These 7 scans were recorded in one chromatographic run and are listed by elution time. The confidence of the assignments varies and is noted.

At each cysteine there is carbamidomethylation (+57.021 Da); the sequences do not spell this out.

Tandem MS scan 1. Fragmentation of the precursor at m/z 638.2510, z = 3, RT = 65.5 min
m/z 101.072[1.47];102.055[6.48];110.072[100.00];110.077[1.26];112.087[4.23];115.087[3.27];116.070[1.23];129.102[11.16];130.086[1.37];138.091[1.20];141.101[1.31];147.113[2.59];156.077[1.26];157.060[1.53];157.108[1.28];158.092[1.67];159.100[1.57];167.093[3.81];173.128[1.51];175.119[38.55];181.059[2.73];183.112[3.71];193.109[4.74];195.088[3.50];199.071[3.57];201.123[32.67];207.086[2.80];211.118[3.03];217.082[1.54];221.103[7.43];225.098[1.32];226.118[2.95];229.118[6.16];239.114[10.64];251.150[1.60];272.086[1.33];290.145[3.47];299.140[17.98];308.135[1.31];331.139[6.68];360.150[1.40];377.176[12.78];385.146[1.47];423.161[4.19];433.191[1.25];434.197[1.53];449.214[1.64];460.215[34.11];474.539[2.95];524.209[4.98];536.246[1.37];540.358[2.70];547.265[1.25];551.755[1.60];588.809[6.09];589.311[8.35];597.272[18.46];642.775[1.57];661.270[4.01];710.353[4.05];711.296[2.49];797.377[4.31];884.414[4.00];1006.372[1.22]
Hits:
#1 DLTHS[Phospho]DSESSLHM[Oxidation]SDR 30%
#2 DLT[Phospho]HSDSESSLHM[Oxidation]SDR 25%
#3 DLTHSDSES[Phospho]SLHM[Oxidation]SDR 15%
#4 DLTHSDSESS[Phospho]LHM[Oxidation]SDR 10%
Peak annotations for the leading candidate:
175.12 → y1
290.15 → y2
377.18 → y3
524.21 → y4
661.27 → y5
331.14 → y5 2+
229.12 → b2
157.11 → y1-H2O
158.09 → y1-NH3
360.15 → y3-NH3
460.22 → y4-CH4SO
597.27 → y5-CH4SO
299.14 → y5-CH4SO 2+
710.35 → y6-CH4SO
449.21 → b4-H2O
536.25 → b5-H3PO4
201.12 → a2
199.07 → int SE-H2O
211.12 → int TH-CO
217.08 → int SE
221.10 → int TH-H2O
239.11 → int TH
251.15 → int LH
102.06 → immonium E
110.07 → immonium H
112.09 → immonium R-NH3

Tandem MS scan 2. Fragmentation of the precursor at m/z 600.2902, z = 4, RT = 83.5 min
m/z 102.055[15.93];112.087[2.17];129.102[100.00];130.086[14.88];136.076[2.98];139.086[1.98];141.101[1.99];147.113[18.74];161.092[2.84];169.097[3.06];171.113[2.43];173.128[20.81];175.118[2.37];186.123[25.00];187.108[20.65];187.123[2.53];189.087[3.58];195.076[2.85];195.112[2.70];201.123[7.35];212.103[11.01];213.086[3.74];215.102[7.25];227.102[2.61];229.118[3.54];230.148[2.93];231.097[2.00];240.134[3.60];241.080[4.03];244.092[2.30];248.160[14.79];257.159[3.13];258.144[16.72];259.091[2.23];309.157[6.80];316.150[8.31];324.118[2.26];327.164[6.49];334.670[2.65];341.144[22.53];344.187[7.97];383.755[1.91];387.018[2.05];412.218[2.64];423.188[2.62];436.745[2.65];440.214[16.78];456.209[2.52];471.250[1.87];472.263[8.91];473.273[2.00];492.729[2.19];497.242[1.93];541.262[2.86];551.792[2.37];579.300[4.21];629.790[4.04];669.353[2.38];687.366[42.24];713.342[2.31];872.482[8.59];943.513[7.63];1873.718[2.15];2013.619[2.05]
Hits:
#1 KES[Phospho]KEEETSIDVAGKPNEVTK 35%
#2 KESKEEETS[Phospho]IDVAGKPNEVTK 35%
#3 KESKEEET[Phospho]SIDVAGKPNEVTK 20%
Peak annotations for the leading candidate:
147.11 → y1
248.16 → y2
687.37 → y6
344.19 → y6 2+
872.48 → y8
436.75 → y8 2+
943.51 → y9
472.26 → y9 2+
258.14 → b2
129.10 → y1-H2O
130.09 → y1-NH3
669.35 → y6-H2O
240.13 → b2-H2O
327.16 → b3-H3PO4
713.34 → b6-H3PO4
629.79 → b11-H3PO4 2+
230.15 → a2
257.16 → int AGK
316.15 → int SID
341.14 → int PNE
440.21 → int PNEV
541.26 → int PNEVT
102.06 → immonium E

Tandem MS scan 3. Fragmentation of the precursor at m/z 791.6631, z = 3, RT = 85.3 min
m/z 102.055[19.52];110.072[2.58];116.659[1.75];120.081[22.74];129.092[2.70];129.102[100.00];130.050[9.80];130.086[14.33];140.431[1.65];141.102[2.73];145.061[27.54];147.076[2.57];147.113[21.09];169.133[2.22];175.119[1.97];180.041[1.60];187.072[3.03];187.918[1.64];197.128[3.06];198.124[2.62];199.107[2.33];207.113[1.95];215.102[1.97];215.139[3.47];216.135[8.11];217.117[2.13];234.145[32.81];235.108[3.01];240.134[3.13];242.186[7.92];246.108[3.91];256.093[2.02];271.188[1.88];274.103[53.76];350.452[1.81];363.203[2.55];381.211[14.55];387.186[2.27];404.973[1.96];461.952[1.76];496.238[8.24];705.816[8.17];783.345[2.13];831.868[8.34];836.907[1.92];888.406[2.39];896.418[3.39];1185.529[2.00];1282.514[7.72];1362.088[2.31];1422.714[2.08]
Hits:
#1 SGEIKGNGSGGS[Phospho]RENS[Phospho]TVDFSK 25%
#2 SGEIKGNGS[Phospho]GGSRENS[Phospho]TVDFSK 20%
#3 SGEIKGNGSGGSRENS[Phospho]T[Phospho]VDFSK 15%
#4 SGEIKGNGS[Phospho]GGS[Phospho]RENSTVDFSK 10%
Peak annotations for the leading candidate:
147.11 → y1
234.15 → y2
381.21 → y3
496.24 → y4
145.06 → b2
274.10 → b3
387.19 → b4
129.10 → y1-H2O
130.09 → y1-NH3
216.14 → y2-H2O
217.12 → y2-NH3
363.20 → y3-H2O
256.09 → b3-H2O
246.11 → a3
187.07 → int GE
207.11 → int FS-CO
215.10 → int VD
235.11 → int FS
242.19 → int IK
102.06 → immonium E
120.08 → immonium F

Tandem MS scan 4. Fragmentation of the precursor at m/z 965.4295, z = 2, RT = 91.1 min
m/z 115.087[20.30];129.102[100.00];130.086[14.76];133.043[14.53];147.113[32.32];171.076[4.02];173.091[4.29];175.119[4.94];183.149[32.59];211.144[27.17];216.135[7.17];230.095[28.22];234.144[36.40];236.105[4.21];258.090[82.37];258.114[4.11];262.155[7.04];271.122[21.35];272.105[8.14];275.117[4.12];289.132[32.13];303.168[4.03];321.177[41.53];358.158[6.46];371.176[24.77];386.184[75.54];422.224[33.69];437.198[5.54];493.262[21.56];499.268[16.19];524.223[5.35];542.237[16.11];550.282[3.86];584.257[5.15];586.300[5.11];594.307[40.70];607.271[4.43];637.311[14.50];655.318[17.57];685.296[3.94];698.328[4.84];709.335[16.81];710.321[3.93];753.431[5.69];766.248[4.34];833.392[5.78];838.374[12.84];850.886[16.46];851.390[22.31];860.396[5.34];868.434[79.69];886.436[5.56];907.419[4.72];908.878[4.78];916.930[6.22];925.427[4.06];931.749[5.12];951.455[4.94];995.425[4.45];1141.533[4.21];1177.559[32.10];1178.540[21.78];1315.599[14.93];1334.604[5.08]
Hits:
#1 IPCKSS[Phospho]PELEDTATSSK 95%
Error: +0.3 ppm; Matched intensity: 56%; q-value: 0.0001; Order not fixed by the main ion series: P7-E8
Peak annotations:
147.11 → y1
234.14 → y2
321.18 → y3
422.22 → y4
493.26 → y5
594.31 → y6
709.34 → y7
838.37 → y8
951.46 → y9
1177.56 → y11
908.88 → y16 2+
211.14 → b2
371.18 → b3
499.27 → b4
586.30 → b5
129.10 → y1-H2O
130.09 → y1-NH3
216.14 → y2-H2O
303.17 → y3-H2O
655.32 → b6-H3PO4
183.15 → a2
358.16 → int LED
386.18 → int PCK
584.26 → int PELED
133.04 → immonium C(cam)

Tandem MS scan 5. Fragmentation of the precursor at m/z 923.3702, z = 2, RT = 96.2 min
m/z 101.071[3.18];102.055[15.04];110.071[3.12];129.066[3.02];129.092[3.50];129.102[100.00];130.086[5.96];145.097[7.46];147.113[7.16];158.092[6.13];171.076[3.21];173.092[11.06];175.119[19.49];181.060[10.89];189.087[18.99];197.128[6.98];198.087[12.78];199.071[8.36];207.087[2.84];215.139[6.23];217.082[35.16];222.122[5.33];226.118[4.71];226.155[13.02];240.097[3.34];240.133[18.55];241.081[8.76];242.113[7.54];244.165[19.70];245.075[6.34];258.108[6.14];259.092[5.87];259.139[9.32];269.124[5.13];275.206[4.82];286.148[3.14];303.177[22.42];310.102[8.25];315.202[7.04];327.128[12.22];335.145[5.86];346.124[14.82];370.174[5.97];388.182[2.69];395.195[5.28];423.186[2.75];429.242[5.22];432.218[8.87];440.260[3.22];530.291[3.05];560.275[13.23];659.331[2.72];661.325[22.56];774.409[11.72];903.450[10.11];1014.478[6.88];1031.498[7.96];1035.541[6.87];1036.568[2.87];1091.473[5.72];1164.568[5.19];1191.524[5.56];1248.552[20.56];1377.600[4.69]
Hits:
#1 SEEIS[Phospho]ESESEETNAPK 80%
#2 SEEISESES[Phospho]EETNAPK 10%
#3 SEEISES[Phospho]ESEETNAPK 10%
Peak annotations for the leading candidate:
147.11 → y1
244.17 → y2
315.20 → y3
429.24 → y4
530.29 → y5
659.33 → y6
1091.47 → y10
217.08 → b2
346.12 → b3
129.10 → y1-H2O
130.09 → y1-NH3
226.16 → y2-H2O
199.07 → b2-H2O
189.09 → a2
102.06 → immonium E

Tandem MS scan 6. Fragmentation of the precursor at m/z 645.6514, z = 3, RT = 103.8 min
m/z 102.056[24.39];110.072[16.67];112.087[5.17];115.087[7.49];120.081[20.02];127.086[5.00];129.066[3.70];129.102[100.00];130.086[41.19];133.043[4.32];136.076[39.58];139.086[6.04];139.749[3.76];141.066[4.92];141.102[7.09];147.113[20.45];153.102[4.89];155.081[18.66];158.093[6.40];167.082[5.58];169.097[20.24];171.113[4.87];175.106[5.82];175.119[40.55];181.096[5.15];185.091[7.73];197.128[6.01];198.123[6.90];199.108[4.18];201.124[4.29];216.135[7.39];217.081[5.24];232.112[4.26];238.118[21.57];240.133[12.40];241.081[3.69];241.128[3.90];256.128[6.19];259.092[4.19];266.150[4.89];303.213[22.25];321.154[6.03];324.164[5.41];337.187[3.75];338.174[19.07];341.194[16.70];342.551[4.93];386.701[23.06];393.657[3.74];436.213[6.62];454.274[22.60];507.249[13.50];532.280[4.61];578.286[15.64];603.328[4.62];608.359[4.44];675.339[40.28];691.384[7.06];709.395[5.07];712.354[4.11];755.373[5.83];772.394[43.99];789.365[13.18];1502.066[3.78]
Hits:
#1 TRT[Phospho]LPGTPGTTPPAASSSR 75%
#2 T[Phospho]RTLPGTPGTTPPAASSSR 20%
Peak annotations for the leading candidate:
175.12 → y1
436.21 → y4
507.25 → y5
578.29 → y6
675.34 → y7
338.17 → y7 2+
772.39 → y8
386.70 → y8 2+
158.09 → y1-NH3
755.37 → y8-NH3
241.13 → b2-NH3
341.19 → b3-H3PO4
454.27 → b4-H3PO4
709.40 → b7-H3PO4
789.37 → b7-H2O
238.12 → int PGT-H2O
240.13 → int PAA
256.13 → int PGT
266.15 → int PPA
337.19 → int PPAA
112.09 → immonium R-NH3

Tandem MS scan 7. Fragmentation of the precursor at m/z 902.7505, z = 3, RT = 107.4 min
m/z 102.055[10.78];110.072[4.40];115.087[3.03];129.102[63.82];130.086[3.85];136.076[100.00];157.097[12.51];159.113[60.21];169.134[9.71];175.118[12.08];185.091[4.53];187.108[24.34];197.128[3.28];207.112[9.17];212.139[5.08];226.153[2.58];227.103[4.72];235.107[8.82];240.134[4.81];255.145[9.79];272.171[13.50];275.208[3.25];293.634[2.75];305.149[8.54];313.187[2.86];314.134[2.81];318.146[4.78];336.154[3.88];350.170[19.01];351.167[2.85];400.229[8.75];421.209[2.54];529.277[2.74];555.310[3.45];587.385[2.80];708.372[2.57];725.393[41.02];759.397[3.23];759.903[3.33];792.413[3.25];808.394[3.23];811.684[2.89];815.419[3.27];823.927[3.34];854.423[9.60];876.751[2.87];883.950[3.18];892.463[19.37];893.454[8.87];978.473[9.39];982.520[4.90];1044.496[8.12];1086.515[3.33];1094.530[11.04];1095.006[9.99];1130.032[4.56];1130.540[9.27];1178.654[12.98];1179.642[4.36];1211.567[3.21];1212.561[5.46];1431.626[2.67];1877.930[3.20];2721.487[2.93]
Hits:
#1 SVYATMGDHENRS[Phospho]PVKEPVEQPR 99%
Error: +1.0 ppm; Matched intensity: 69%; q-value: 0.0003; Order not fixed by the main ion series: S1-V2, T5-E10, N11-S13, P14-V15, P18-V19
Peak annotations:
175.12 → y1
272.17 → y2
400.23 → y3
529.28 → y4
725.39 → y6
854.42 → y7
982.52 → y8
1178.65 → y10
808.39 → y13 2+
187.11 → b2
350.17 → b3
421.21 → b4
255.15 → y2-NH3
708.37 → y6-NH3
823.93 → y14-H3PO4 2+
892.46 → y15-H3PO4 2+
978.47 → y17-H3PO4 2+
1094.53 → y19-H3PO4 2+
1130.03 → y20-H3PO4 2+
1211.57 → y21-H3PO4 2+
159.11 → a2
169.13 → int PV-CO
197.13 → int PV
207.11 → int YA-CO
227.10 → int EP
235.11 → int YA
318.15 → int YAT-H2O
336.15 → int YAT
102.06 → immonium E
110.07 → immonium H
136.08 → immonium Y
1130.54 → y20-H3PO4 2+ M+1

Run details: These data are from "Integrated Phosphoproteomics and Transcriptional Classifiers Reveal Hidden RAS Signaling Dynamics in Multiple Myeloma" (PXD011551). Sample source (organism): Homo sapiens. The digesting enzyme was trypsin. The peptide ions were fragmented by HCD; the mass spectrometer was Q Exactive Plus.